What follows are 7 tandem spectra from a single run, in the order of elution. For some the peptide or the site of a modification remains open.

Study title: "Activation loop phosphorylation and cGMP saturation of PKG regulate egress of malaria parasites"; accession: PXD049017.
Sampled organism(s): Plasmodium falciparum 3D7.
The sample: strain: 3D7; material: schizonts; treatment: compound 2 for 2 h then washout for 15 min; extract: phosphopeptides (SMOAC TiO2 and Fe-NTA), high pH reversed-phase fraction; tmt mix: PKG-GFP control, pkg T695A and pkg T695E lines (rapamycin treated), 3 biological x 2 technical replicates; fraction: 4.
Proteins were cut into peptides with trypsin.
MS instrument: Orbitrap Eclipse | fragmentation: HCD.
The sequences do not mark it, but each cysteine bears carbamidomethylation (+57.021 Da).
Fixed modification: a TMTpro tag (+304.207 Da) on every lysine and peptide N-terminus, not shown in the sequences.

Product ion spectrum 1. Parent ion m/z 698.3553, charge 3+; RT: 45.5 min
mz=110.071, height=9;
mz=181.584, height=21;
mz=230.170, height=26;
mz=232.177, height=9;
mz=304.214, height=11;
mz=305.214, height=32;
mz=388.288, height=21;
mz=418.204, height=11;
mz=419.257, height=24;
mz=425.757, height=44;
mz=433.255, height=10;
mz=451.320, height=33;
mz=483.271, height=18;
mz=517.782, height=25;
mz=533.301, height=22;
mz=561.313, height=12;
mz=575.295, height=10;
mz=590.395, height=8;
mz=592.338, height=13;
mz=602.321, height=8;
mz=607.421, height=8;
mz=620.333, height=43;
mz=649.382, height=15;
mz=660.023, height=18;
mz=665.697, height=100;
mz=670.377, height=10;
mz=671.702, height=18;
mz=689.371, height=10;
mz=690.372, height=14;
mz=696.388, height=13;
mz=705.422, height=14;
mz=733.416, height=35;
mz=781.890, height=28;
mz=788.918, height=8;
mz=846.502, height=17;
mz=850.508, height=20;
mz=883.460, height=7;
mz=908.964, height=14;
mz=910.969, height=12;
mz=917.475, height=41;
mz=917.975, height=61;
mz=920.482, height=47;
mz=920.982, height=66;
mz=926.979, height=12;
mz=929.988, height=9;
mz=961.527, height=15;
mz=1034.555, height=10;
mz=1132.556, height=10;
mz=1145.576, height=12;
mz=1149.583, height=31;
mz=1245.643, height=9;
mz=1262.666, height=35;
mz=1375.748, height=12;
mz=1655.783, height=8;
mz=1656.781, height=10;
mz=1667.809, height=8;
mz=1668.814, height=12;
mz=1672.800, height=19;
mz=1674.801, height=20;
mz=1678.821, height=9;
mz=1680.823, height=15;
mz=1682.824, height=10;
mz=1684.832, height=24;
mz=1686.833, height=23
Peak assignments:
y2^2: 304.214
intact tag: 305.214
b1: 419.257
y4^2: 425.757
y1: 451.320
y5^2: 483.271
y6-H3PO4^2: 517.782
b2: 533.301
y7-H3PO4^2: 575.295
y2-NH3: 590.395
a3: 592.338
b3-H2O: 602.321
y2: 607.421
b3: 620.333
precursor-H3PO4^3: 665.697
a4: 705.422
b4: 733.416
y11-H3PO4^2: 788.918
b5: 846.502
y4: 850.508
b6: 961.527
y6-H3PO4: 1034.555
b8-H3PO4: 1145.576
y7-H3PO4: 1149.583
y8-H3PO4: 1262.666
y9-H3PO4: 1375.748
y11-H2O: 1656.781
y11: 1674.801
Sequence: NNSIIDS[Phospho]DNERK [99%]
Mods: phosphorylation on S7
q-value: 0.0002
Protein: MATH and LRR domain-containing protein PFE0570w (PFE0570w, Q8I3Z1)
Precursor neutral mass: 2092.044 Da

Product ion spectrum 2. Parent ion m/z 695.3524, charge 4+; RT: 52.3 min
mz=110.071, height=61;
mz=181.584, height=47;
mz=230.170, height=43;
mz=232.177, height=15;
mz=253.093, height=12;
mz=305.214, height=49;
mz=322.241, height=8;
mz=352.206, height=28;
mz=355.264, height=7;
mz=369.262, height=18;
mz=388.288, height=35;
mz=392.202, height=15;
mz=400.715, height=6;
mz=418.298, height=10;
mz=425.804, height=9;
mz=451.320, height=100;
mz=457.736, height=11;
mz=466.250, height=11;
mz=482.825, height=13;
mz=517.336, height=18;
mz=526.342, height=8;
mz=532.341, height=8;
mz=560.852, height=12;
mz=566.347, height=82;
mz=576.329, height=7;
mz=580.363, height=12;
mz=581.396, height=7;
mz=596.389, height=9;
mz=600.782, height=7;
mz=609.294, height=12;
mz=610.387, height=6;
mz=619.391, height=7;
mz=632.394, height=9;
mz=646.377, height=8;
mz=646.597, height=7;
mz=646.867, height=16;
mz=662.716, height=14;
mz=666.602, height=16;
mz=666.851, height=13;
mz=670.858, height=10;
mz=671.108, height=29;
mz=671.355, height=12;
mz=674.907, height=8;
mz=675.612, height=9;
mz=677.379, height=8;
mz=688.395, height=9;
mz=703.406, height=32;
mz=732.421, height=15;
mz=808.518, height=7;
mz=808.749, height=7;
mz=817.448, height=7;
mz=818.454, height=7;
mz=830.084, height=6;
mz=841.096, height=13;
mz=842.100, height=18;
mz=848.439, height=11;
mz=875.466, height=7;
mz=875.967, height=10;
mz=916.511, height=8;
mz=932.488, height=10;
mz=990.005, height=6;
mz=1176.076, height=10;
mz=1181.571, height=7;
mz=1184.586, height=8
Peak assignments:
immonium H: 110.071
int HD: 253.093
intact tag: 305.214
y3^2: 352.206
b1^2: 369.262
y4-NH3^2: 400.715
b2^2: 425.804
y1: 451.320
y5-NH3^2: 457.736
y5^2: 466.250
b3^2: 482.825
b4-H3PO4^2: 517.336
b5-H3PO4^2: 560.852
y2: 566.347
y8-NH3^2: 600.782
y8^2: 609.294
b6-H3PO4^2: 610.387
precursor-H3PO4^4: 670.858
precursor-H3PO4^4 13C: 671.108
precursor-H3PO4^4 13C2: 671.355
b7-H3PO4^2: 674.907
y3: 703.406
b8-H3PO4^2: 732.421
y4: 817.448
y4 13C: 818.454
b11-H3PO4^2: 875.466
b11-H3PO4^2 13C: 875.967
b12-H3PO4^2: 932.488
Sequence: KLNS[Phospho]SVEDGNDNNHDK [65%]; alternatively KLNSS[Phospho]VEDGNDNNHDK [30%]
These differ only in where the modification sits.
Protein: Chromatin remodeling protein (PF3D7_1104200, Q8IIW0)
Precursor neutral mass: 2777.380 Da

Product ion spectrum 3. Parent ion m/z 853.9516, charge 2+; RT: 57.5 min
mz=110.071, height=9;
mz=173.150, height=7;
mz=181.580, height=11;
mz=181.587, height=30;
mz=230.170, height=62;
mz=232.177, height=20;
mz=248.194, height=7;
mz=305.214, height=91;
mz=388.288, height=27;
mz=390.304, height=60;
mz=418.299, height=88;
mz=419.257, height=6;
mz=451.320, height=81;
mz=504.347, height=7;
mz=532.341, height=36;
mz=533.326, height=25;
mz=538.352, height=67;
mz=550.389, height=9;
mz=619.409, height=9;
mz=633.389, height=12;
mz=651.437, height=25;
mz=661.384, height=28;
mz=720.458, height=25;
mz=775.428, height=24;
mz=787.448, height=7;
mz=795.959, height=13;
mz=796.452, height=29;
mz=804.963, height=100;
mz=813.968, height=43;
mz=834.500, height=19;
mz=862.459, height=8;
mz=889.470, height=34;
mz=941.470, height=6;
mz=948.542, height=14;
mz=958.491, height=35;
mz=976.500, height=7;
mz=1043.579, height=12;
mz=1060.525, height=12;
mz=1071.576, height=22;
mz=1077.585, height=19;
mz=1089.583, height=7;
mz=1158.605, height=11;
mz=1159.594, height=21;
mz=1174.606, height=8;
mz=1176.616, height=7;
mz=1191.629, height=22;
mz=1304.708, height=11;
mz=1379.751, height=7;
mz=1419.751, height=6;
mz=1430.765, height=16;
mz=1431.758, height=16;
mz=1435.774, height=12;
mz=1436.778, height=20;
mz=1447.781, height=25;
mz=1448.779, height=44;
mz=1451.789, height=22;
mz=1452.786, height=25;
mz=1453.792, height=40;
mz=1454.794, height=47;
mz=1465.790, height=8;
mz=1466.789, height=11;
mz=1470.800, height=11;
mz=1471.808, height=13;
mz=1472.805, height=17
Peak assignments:
intact tag: 305.214
a1: 390.304
b1: 418.299
y1: 451.320
a2: 504.347
b2: 532.341
y2: 538.352
a3: 633.389
y3: 651.437
b3: 661.384
y4-H3PO4: 720.458
b4: 775.428
precursor-H3PO4^2: 804.963
y5-H3PO4: 834.500
b5: 889.470
y6-H3PO4: 948.542
b6-H3PO4: 958.491
b7-H3PO4: 1071.576
y7-H3PO4: 1077.585
b8-H3PO4: 1158.605
y8-H3PO4: 1191.629
Sequence: INENNS[Phospho]ISK [98%]
Mods: phosphorylation on S6
Protein: DnaJ protein, putative (PF3D7_1422300, C6S3I0)
Precursor neutral mass: 1705.889 Da

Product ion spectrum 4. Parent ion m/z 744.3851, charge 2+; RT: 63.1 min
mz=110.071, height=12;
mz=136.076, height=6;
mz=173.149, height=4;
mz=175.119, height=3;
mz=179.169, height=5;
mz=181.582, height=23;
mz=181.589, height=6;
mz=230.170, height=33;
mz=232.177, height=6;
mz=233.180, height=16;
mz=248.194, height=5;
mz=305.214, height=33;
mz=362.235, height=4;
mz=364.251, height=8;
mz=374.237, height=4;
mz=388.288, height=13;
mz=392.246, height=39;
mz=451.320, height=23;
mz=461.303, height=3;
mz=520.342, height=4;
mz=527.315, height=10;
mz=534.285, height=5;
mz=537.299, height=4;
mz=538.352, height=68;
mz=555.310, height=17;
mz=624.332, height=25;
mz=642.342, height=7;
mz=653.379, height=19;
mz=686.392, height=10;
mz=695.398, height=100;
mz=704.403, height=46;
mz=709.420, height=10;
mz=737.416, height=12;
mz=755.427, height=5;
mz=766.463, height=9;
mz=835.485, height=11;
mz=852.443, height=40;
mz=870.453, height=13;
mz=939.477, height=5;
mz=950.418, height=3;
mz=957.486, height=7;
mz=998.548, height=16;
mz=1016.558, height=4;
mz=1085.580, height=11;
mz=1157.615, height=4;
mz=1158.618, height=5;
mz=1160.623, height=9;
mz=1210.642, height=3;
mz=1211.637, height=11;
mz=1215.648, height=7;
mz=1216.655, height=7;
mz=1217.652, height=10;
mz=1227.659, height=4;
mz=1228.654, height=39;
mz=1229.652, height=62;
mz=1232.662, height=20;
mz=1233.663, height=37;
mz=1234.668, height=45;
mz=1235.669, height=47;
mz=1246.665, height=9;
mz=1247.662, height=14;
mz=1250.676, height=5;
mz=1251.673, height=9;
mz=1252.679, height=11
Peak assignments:
immonium Y: 136.076
intact tag: 305.214
a1: 364.251
b1: 392.246
y1: 451.320
y2-H2O: 520.342
a2: 527.315
b2-H2O: 537.299
y2: 538.352
b2: 555.310
b3-H3PO4: 624.332
y3: 653.379
precursor-H3PO4^2: 695.398
b4-H3PO4: 737.416
y4: 766.463
y5-H3PO4: 835.485
b5-H3PO4: 852.443
b6-H3PO4: 939.477
b5: 950.418
y6-H3PO4: 998.548
Sequence: SYS[Phospho]LDSK [99%]
Mods: phosphorylation on S3
Protein: Basal complex transmembrane protein 1 (PF3D7_0611600, C6KSW1)
Precursor neutral mass: 1486.756 Da

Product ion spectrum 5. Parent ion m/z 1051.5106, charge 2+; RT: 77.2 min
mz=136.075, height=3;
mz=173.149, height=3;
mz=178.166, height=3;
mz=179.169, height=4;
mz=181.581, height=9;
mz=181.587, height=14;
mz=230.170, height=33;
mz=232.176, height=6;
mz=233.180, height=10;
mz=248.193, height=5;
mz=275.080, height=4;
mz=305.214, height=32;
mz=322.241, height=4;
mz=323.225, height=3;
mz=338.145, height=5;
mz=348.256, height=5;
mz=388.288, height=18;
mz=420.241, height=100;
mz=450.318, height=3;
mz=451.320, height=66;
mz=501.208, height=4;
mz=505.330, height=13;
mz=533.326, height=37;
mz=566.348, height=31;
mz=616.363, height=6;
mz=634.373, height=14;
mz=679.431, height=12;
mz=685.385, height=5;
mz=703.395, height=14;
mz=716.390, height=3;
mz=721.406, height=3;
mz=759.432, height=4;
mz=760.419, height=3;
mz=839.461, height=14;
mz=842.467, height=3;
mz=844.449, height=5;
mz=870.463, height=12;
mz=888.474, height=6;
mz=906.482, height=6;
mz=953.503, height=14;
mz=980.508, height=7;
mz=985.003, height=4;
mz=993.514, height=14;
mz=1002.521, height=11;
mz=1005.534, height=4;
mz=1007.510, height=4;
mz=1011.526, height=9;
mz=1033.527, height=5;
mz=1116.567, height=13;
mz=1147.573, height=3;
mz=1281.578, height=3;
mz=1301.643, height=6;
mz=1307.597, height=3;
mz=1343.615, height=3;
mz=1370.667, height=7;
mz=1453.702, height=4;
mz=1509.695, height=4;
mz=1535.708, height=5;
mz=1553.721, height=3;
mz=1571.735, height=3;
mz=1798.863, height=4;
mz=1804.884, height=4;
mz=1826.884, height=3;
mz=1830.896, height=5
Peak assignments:
immonium Y: 136.075
int NC: 275.080
intact tag: 305.214
b1: 420.241
y1: 451.320
a2: 505.330
b2: 533.326
y2: 566.348
b3-H2O: 616.363
b3: 634.373
y3: 679.431
b4-H3PO4: 703.395
b5-H3PO4: 760.419
y4: 839.461
b6-H3PO4: 888.474
y5: 953.503
precursor-H3PO4^2: 1002.521
y6: 1116.567
y8: 1301.643
y9-H3PO4: 1370.667
b11-H3PO4: 1553.721
Sequence: DITS[Phospho]GQYNCIDK [99%]
Mods: phosphorylation on S4
Protein: Phosphatase (PF3D7_0208400, O96171)
Precursor neutral mass: 2101.007 Da

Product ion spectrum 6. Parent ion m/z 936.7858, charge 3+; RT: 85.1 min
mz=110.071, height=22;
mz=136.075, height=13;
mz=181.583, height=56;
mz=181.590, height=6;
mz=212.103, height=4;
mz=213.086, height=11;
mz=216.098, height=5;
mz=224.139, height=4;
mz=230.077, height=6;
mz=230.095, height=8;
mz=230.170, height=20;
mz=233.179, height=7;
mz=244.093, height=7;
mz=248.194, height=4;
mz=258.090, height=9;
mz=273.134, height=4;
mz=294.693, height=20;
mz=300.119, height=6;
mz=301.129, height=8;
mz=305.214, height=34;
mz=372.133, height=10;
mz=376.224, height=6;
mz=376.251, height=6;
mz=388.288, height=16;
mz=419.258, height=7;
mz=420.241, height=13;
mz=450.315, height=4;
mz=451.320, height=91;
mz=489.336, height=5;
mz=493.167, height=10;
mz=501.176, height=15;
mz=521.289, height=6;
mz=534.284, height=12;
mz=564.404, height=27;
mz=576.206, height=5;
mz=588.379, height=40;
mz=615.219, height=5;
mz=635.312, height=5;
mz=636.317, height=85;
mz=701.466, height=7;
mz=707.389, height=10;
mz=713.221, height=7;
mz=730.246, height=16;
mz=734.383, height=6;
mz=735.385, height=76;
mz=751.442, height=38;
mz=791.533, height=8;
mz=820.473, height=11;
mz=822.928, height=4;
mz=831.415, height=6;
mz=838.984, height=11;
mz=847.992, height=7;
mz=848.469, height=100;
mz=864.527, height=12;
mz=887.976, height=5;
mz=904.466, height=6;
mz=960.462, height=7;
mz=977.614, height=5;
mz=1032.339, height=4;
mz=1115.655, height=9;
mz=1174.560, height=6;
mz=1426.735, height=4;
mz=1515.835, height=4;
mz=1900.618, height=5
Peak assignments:
immonium H: 110.071
immonium Y: 136.075
int NE-CO: 216.098
int ND: 230.077
int PC-CO: 230.095
int NE: 244.093
int PC: 258.090
int YH-CO: 273.134
y2^2: 294.693
int YH: 301.129
intact tag: 305.214
int PCN: 372.133
y3^2: 376.224
b1: 420.241
y1: 451.320
int PCNE: 501.176
b2: 521.289
y2: 588.379
int PCNEN: 615.219
b3: 636.317
a4: 707.389
int PCNEND: 730.246
b4: 735.385
y3: 751.442
a5: 820.473
b5: 848.469
y4: 864.527
y5: 977.614
Sequence: DTDVLPCNENDS[Phospho]SIIYHK [55%]; alternatively DTDVLPCNENDSS[Phospho]IIYHK [45%]
These differ only in where the modification sits.
Protein: Uncharacterized protein (PF3D7_0609700, C6KSU4)
Precursor neutral mass: 2807.336 Da

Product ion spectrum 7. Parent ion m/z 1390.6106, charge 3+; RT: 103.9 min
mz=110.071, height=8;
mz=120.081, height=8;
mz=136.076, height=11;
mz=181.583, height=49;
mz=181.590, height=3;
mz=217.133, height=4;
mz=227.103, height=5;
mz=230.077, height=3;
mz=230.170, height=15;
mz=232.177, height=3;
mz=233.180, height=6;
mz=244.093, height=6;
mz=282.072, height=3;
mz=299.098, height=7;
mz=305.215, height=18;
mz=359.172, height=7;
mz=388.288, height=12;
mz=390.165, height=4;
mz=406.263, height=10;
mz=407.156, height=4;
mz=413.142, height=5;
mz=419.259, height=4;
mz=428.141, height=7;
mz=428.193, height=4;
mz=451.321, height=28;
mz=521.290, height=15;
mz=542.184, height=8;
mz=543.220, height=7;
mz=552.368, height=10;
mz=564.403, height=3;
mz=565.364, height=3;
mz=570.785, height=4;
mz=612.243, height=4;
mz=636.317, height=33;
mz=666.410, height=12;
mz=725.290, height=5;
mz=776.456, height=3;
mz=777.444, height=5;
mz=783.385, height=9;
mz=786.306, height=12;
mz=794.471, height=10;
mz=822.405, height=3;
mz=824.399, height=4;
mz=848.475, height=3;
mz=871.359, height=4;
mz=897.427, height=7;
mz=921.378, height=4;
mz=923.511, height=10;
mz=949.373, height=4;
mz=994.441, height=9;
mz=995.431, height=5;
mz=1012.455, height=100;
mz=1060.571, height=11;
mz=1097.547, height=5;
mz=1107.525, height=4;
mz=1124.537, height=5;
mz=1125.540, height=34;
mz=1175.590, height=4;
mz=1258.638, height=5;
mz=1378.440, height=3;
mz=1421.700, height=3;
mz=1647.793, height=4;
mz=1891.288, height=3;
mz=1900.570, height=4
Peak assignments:
immonium H: 110.071
immonium F: 120.081
immonium Y: 136.076
int PE: 227.103
int ND: 230.077
int NE: 244.093
intact tag: 305.215
int PFN: 359.172
int PEY: 390.165
b1: 406.263
int NEY: 407.156
y1: 451.321
b2: 521.290
y2: 552.368
b3: 636.317
y3: 666.410
y4-H2O: 776.456
y4-NH3: 777.444
b4: 783.385
y4: 794.471
b5: 897.427
y5: 923.511
b6-H2O: 994.441
b6-NH3: 995.431
b6: 1012.455
y6: 1060.571
a7: 1097.547
b7-H2O: 1107.525
b7: 1125.540
y7: 1175.590
y8-CH4SO: 1258.638
y9-CH4SO: 1421.700
y11-CH4SO: 1647.793
Sequence: TDDFNDIPFNSDNEYISS[Phospho]PEYM[Oxidation]DHEQNTK [45%]; alternatively TDDFNDIPFNS[Phospho]DNEYISSPEYM[Oxidation]DHEQNTK [20%]; alternatively TDDFNDIPFNSDNEYIS[Phospho]SPEYM[Oxidation]DHEQNTK [20%]
These differ only in where the modification sits.
Protein: Uncharacterized protein (PF3D7_1343100, Q8IDQ8)
Precursor neutral mass: 4168.810 Da